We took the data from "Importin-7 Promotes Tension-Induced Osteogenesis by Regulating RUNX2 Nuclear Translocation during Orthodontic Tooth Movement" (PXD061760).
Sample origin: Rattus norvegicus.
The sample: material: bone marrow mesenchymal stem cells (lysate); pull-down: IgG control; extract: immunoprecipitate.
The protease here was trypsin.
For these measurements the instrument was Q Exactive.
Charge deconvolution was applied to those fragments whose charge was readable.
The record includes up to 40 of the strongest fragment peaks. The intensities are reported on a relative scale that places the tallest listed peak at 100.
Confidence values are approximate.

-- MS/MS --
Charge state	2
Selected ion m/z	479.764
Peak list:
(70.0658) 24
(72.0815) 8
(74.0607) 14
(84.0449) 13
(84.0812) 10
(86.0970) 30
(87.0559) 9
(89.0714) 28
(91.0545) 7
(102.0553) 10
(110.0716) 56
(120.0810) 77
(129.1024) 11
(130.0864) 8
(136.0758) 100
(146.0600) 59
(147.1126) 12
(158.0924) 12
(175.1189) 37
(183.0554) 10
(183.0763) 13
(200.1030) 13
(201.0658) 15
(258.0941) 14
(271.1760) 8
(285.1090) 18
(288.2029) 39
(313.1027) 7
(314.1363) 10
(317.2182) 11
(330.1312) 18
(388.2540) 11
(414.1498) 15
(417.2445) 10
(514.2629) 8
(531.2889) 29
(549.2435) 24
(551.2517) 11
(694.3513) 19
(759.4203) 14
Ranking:
1. AQEELAGLK, 0.90
PTMs: none | Calculated mass: 957.5131 Da | Explained intensity: 19% | Bonds covered: 4 of 8 | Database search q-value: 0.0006 | Protein: Ankycorbin (Rai14, Q5U312) | Residues: 857-865 | Measured neutral mass: 957.513 Da
Assignments: 84.0449 is imm(E-H2O) | 84.0812 is imm(K-NH3) | 86.0970 is imm(L/I) | 102.0553 is imm(E) | 129.1024 is y1-H2O | 130.0864 is y1-NH3 | 147.1126 is y1 | 183.0763 is b2-NH3 | 200.1030 is b2 | 317.2182 is y3 | 388.2540 is y4 | 759.4203 is y7